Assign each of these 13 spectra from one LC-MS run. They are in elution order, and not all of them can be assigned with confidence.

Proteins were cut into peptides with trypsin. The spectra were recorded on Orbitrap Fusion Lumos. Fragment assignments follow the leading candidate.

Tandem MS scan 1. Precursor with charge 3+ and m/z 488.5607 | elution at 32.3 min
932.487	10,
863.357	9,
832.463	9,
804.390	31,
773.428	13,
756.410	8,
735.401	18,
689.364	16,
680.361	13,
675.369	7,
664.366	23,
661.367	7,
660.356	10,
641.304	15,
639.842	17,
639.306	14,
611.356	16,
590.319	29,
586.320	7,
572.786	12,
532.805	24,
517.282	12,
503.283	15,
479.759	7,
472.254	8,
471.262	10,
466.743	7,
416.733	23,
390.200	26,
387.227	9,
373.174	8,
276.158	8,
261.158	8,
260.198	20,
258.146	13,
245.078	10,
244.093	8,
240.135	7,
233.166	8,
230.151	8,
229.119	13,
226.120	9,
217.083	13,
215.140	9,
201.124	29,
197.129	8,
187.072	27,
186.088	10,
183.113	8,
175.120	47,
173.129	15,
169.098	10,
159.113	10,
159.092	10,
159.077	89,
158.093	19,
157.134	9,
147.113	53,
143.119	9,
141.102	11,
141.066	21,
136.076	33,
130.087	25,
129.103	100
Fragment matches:
147.11: y1 +K
276.16: y2 +E
390.20: y3 +N
503.28: y4 +I
689.36: y5 +W
804.39: y6 +N(deam)
932.49: y7 +K
466.74: y7(2+)
639.31: y10(2+) +DET
187.07: b2 +DA
129.10: y1-H2O
130.09: y1-NH3
258.15: y2-H2O
373.17: y3-NH3
572.79: y9-H2O(2+)
159.08: a2
159.09: imm. W
Sequence: DADETKN(deam)WINEK (confidence 99%)
Modified residues: deamidation on N7 | Calculated monoisotopic mass: 1462.6576 Da | Explained intensity: 42% | Backbone bonds with an ion: 8 of 11 | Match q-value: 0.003 | Measured neutral mass: 1462.660 Da

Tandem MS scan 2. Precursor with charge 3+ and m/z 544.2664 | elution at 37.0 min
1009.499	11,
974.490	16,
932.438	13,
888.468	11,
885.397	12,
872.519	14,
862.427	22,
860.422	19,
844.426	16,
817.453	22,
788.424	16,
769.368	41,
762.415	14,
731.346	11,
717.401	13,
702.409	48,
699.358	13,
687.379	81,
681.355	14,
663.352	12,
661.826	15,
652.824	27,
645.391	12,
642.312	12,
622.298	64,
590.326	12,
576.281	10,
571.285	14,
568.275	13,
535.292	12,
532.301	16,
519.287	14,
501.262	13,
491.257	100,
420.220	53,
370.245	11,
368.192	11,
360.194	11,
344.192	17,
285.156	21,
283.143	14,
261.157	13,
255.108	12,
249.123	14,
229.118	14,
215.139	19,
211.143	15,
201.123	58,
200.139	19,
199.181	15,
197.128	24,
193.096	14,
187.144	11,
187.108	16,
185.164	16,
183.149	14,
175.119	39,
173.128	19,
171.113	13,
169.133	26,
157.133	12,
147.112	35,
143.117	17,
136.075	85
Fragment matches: none
Sequence: none found
Measured neutral mass: 1629.777 Da

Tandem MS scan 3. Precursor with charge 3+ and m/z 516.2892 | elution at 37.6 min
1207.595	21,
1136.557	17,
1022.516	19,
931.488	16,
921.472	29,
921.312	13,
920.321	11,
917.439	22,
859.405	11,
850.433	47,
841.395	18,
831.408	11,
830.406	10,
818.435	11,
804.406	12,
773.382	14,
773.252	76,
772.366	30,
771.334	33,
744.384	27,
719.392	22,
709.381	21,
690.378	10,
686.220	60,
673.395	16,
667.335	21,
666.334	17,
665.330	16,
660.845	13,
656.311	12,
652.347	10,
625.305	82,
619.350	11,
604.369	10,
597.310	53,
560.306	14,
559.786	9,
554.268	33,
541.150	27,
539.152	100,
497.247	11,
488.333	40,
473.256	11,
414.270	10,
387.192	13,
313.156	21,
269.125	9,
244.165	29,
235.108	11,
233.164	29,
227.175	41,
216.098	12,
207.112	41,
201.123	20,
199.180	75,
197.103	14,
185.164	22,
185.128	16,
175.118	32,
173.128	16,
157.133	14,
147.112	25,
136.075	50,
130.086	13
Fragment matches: none
Sequence: unidentified
Measured neutral mass: 1545.846 Da

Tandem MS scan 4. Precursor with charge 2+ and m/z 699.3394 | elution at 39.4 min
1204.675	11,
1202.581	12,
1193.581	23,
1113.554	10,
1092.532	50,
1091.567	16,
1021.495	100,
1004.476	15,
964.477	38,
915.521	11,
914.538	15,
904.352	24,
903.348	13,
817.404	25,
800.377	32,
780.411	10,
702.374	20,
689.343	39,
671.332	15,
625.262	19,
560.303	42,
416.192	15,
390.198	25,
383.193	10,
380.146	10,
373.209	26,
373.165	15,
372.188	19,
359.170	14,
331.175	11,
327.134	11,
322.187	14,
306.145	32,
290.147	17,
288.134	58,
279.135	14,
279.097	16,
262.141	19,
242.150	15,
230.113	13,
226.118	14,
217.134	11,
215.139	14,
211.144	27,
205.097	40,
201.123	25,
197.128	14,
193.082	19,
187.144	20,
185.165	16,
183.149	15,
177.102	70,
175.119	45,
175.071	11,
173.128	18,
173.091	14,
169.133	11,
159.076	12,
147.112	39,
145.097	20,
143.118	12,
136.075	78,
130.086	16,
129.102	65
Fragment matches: none
Sequence: not identified
Measured neutral mass: 1396.664 Da

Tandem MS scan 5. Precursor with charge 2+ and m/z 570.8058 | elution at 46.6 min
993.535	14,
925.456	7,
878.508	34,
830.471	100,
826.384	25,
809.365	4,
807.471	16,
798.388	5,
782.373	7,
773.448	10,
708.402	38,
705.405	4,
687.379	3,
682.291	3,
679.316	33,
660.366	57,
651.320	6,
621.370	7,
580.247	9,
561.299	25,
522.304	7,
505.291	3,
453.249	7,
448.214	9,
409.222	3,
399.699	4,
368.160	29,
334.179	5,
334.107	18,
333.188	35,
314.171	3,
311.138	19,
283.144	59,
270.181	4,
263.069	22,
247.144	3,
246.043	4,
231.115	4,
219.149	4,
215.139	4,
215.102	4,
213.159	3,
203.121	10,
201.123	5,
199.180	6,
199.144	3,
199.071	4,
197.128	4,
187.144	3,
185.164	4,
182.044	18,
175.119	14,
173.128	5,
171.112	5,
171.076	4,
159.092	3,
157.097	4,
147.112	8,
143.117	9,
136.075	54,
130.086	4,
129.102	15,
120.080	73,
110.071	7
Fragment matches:
175.12: y1 +R
409.22: y3 +FS
522.30: y4 +L
621.37: y5 +V
708.40: y6 +S
807.47: y7 +V
878.51: y8 +A
263.07: b2 +N(deam)M(ox)
334.11: b3 +A
199.07: b2-CH4SO
246.04: b2-NH3
120.08: imm. F
Sequence: N(deam)M(ox)AVSVLFSR (confidence 90%)
Modified residues: deamidation on N1 and oxidation on M2 | Calculated monoisotopic mass: 1139.5645 Da | Explained intensity: 26% | Backbone bonds with an ion: 7 of 9 | Measured neutral mass: 1139.597 Da

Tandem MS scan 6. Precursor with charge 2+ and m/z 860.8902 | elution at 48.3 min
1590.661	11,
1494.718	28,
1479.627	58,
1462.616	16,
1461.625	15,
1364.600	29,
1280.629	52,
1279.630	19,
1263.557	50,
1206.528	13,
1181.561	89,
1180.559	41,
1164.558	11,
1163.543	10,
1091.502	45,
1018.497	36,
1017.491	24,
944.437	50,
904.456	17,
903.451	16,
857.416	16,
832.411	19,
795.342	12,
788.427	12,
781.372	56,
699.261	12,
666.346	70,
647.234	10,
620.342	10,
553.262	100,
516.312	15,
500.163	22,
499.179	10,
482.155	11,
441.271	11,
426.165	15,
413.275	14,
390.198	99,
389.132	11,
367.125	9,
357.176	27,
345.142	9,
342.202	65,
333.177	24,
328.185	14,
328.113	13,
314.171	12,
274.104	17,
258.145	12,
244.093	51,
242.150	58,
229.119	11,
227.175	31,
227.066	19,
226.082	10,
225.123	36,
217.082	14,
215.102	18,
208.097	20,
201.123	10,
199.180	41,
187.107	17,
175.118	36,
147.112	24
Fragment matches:
147.11: y1 +K
333.18: y3 +GE
390.20: y4 +G
553.26: y5 +Y
666.35: y6 +L
781.37: y7 +D
944.44: y8 +Y
1091.50: y9 +F
1206.53: y10 +D
1263.56: y11 +G
1364.60: y12 +T
1479.63: y13 +N(deam)
242.15: b2 +IQ
357.18: b3 +N(deam)
258.15: y2-H2O
1461.63: y13-H2O
1590.66: y14-NH3
795.34: y14-H2O(2+)
225.12: b2-NH3
201.12: internal-DL-CO
217.08: internal-N(deam)T
229.12: internal-DL
244.09: internal-QN(deam)
274.10: internal-N(deam)TG
345.14: internal-QN(deam)T
389.13: internal-N(deam)TGD
426.17: internal-DFY
1462.62: y13-H2O+i
Sequence: IQN(deam)TGDFYDLYGGEK (confidence 99%)
Modified residues: deamidation on N3 | Calculated monoisotopic mass: 1719.7628 Da | Explained intensity: 54% | Backbone bonds with an ion: 12 of 14 | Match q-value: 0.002 | Measured neutral mass: 1719.766 Da

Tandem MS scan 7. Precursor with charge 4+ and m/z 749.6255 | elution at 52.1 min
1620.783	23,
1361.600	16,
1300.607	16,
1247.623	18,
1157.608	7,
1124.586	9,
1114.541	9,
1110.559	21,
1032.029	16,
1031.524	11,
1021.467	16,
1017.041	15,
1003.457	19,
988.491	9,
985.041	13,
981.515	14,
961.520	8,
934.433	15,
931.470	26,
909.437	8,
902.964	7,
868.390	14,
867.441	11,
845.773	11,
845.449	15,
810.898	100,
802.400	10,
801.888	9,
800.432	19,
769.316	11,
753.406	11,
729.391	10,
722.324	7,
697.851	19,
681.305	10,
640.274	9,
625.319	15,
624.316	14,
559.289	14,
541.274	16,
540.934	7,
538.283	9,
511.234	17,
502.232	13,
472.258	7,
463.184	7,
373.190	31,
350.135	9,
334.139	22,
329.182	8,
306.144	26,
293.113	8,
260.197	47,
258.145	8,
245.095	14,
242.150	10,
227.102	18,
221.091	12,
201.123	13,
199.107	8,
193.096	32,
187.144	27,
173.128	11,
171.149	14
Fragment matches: none
Sequence: no peptide assigned
Measured neutral mass: 2994.473 Da

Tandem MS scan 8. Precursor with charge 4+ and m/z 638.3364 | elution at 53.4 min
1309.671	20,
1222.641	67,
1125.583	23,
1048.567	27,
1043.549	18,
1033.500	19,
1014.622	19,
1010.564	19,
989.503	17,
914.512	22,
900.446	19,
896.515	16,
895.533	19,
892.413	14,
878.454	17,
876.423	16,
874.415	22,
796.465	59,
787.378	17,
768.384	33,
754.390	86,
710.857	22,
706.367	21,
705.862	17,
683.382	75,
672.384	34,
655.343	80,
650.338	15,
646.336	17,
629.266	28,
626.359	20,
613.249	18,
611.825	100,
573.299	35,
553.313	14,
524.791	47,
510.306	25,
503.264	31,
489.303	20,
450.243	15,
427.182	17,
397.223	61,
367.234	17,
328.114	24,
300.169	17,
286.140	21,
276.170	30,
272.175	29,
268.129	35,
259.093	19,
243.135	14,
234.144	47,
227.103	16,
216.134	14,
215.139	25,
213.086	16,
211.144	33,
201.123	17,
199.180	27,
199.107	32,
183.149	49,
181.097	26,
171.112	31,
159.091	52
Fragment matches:
234.14: y2 +SK
489.30: y5 +AAI
626.36: y6 +H
683.38: y7 +G
796.47: y8 +L
895.53: y9 +V
1010.56: y10 +D
1125.58: y11 +D
1222.64: y12 +P
611.83: y12(2+)
1309.67: y13 +S
655.34: y13(2+)
705.86: y14(2+) +T
754.39: y15(2+) +P
503.26: y15(3+)
672.38: b5
914.51: b7 +IE
1043.55: b8 +E
216.13: y2-H2O
201.12: y4-NH3(2+)
646.34: y13-H2O(2+)
272.18: b2-H2O
171.11: internal-LG
181.10: internal-PT-H2O
199.11: internal-PT
213.09: internal-PD
215.14: internal-IE-CO
227.10: internal-EP
243.14: internal-IE
259.09: internal-EE
268.13: internal-PTS-H2O
286.14: internal-PTS
300.17: internal-WI
328.11: internal-PDD
427.18: internal-PDDV
613.25: internal-PTSPDD
159.09: imm. W
706.37: y14(2+)+i
Sequence: FK(me)PVWIEEPTSPDDVLGHAAISK (confidence 45%); or FKPVWIE(me)EPTSPDDVLGHAAISK (confidence 20%)
Measured neutral mass: 2549.316 Da

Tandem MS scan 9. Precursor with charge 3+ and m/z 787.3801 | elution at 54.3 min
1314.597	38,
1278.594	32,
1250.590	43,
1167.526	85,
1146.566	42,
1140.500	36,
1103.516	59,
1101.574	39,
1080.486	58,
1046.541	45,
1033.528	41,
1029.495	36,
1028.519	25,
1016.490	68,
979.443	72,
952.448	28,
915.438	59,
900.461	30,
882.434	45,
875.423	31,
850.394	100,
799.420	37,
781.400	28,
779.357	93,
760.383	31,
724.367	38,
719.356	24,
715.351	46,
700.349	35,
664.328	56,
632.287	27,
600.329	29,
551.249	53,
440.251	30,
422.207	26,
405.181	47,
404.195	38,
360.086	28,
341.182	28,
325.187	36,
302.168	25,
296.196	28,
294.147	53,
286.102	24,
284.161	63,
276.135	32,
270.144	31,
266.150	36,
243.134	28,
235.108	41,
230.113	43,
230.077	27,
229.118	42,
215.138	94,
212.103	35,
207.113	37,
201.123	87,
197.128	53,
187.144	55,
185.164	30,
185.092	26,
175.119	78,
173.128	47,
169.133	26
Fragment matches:
294.15: y2 +M(ox)K
422.21: y3 +Q
551.25: y4 +E
664.33: y5 +L
779.36: y6 +D
850.39: y7 +A
979.44: y8 +E
1080.49: y9 +T
1167.53: y10 +S
1314.60: y11 +F
215.14: b2 +LT
302.17: b3 +S
1046.54: b10
276.14: y2-H2O
404.20: y3-H2O
405.18: y3-NH3
915.44: y8-CH4SO
1016.49: y9-CH4SO
1103.52: y10-CH4SO
1250.59: y11-CH4SO
197.13: b2-H2O
284.16: b3-H2O
700.35: b7-H2O
799.42: b8-H2O
900.46: b9-H2O
1028.52: b10-H2O
1029.50: b10-NH3
187.14: a2
173.13: internal-SL-CO
201.12: internal-SL
207.11: internal-FS-CO
212.10: internal-TQ-H2O
229.12: internal-DL
230.11: internal-TQ
235.11: internal-FS
243.13: internal-LE
Sequence: LTSLTN(deam)SVTQFSTEADLEQM(ox)K (confidence 90%)
Modified residues: deamidation on N6 and oxidation on M20 | Calculated monoisotopic mass: 2359.1101 Da | Explained intensity: 66% | Backbone bonds with an ion: 12 of 20 | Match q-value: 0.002 | Measured neutral mass: 2359.118 Da

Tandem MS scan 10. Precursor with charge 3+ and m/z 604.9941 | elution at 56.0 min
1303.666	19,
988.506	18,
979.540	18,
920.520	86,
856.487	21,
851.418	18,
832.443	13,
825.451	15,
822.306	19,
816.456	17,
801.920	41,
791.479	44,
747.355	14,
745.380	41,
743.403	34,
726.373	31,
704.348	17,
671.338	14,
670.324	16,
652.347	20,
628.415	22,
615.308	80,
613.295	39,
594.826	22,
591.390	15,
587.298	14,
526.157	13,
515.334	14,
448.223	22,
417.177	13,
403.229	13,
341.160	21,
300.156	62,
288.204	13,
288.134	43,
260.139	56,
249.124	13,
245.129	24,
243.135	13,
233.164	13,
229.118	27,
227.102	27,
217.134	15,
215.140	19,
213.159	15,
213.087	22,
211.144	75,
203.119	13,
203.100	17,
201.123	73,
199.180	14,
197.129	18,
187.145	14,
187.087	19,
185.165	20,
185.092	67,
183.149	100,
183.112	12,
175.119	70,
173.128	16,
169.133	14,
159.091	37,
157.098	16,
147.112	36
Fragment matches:
175.12: y1 +R
403.23: y3 +VE
615.31: y5 +PD
743.40: y6 +K
856.49: y7 +L
594.83: y10(2+) +FGQ
1303.67: y11 +D
745.38: y12(2+) +W
801.92: y13(2+) +I
211.14: b2 +PL
726.37: y6-NH3
183.15: a2
159.09: imm. W
Sequence: PLIWDFGQLKPDVER (confidence 99%)
Modified residues: none | Calculated monoisotopic mass: 1811.9570 Da | Explained intensity: 33% | Backbone bonds with an ion: 9 of 14 | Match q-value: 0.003 | Measured neutral mass: 1811.960 Da

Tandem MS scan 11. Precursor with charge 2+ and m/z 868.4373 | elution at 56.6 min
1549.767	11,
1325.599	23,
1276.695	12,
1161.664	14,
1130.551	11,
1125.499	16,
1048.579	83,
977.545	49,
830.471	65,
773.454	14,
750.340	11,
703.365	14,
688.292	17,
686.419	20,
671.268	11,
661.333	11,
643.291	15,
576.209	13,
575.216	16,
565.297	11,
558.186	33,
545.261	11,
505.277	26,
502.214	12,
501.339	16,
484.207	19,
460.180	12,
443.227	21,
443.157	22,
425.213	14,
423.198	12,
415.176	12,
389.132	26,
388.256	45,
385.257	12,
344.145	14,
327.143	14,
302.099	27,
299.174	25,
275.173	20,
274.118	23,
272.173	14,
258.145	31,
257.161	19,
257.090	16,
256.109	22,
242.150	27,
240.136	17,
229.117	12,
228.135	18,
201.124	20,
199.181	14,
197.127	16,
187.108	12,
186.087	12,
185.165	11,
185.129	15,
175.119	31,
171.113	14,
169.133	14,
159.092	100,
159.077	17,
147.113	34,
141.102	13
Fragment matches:
147.11: y1 +K
275.17: y2 +Q
388.26: y3 +L
501.34: y4 +L
686.42: y7 +GGA
773.45: y8 +S
830.47: y9 +G
977.55: y10 +F
1048.58: y11 +A
1161.66: y12 +I
1276.70: y13 +N(deam)
1549.77: y16 +SAD
274.12: b2 +WS
460.18: b4 +AD
575.22: b5 +N(deam)
688.29: b6 +I
257.16: y2-H2O
258.15: y2-NH3
256.11: b2-H2O
327.14: b3-H2O
558.19: b5-NH3
671.27: b6-NH3
159.08: internal-SA
185.13: internal-IA
186.09: internal-GGA
201.12: internal-N(deam)I-CO
229.12: internal-N(deam)I
242.15: internal-LQ
302.10: internal-ADN(deam)
344.15: internal-DN(deam)I
389.13: internal-SADN(deam)
159.09: imm. W
Sequence: WSADN(deam)IAFGSGGALLQK (confidence 99%)
Modified residues: deamidation on N5 | Calculated monoisotopic mass: 1734.8577 Da | Explained intensity: 63% | Backbone bonds with an ion: 13 of 16 | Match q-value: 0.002 | Measured neutral mass: 1734.860 Da

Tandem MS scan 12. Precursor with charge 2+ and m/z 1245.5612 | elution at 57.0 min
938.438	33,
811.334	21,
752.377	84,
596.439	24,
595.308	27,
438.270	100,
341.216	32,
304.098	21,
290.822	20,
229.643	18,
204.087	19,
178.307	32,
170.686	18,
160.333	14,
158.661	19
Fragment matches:
341.22: y3 +PPK
438.27: y4 +P
752.38: y7 +GPC(cam)
938.44: y9 +AD
811.33: b8
Sequence: GSSYMGDIALDDLDVADGPC(cam)PPPK (confidence 60%)
Measured neutral mass: 2489.108 Da

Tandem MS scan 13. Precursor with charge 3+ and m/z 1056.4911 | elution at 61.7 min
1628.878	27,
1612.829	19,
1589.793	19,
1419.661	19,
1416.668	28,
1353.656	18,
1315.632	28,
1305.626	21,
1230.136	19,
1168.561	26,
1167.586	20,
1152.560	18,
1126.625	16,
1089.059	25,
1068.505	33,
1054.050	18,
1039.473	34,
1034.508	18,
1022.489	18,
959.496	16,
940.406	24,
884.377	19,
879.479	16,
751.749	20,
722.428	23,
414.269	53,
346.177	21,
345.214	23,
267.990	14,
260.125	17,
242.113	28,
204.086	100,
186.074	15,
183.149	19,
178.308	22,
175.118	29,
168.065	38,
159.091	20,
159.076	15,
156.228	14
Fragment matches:
175.12: y1 +R
884.38: y8
1068.51: y10 +LA
1167.59: y11 +V
1419.66: y13 +DH
1589.79: y15 +AV
959.50: y18(2+) +SQL
159.08: b2 +GT
159.09: imm. W
Sequence: GTSQSQVWC(cam)TN(deam)SQLAVDHVLAGSFESAMR (confidence 40%); or GTSQSQ(deam)VWC(cam)TNSQLAVDHVLAGSFESAMR (confidence 15%); or GTSQ(deam)SQVWC(cam)TNSQLAVDHVLAGSFESAMR (confidence 15%); or GTSQSQVWC(cam)TNSQ(deam)LAVDHVLAGSFESAMR (confidence 10%)
Measured neutral mass: 3166.451 Da